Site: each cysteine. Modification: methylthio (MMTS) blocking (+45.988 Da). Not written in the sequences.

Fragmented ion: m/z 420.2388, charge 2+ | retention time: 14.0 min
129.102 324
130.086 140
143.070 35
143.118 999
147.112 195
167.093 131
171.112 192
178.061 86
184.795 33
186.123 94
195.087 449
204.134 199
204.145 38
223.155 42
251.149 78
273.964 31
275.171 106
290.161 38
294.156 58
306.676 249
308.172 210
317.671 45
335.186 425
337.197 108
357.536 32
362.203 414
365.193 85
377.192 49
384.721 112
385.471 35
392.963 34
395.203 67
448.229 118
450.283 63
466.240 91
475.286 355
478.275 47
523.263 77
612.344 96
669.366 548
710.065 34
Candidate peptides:
1. AVGHISAGK: 0.99
PTMs: none | Formula: C36H62N12O11 | Monoisotopic mass: 838.4661 Da | Error: -3.6 ppm | Intensity explained: 88% | Backbone bonds with an ion: 8 of 8 | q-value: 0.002 | Source protein: dynamin GTPase (AXG93_1838s1110, A0A176WGT2) | Precursor neutral mass: 838.463 Da | Termini: one end was not made by the enzyme | Residues the ladder does not order: none
Peaks accounted for: 147.112 [y1] | 204.134 [y2] | 275.171 [y3] | 362.203 [y4] | 475.286 [y5] | 612.344 [y6] | 306.676 [y6(2+)] | 669.366 [y7] | 335.186 [y7(2+)] | 384.721 [y8(2+)] | 171.112 [b2] | 365.193 [b4] | 478.275 [b5] | 129.102 [y1-18] | 130.086 [y1-17] | 186.123 [y2-18] | 143.118 [a2] | 337.197 [a4] | 450.283 [a5] | 167.093 [int GH-28] | 195.087 [int GH] | 223.155 [int HI-28] | 251.149 [int HI] | 294.156 [int VGH] | 308.172 [int GHI] | 395.203 [int GHIS]

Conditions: Organism(s): Marchantia polymorpha. Proteolysis: trypsin. Instrument = Orbitrap Exploris 480; fragmentation = HCD.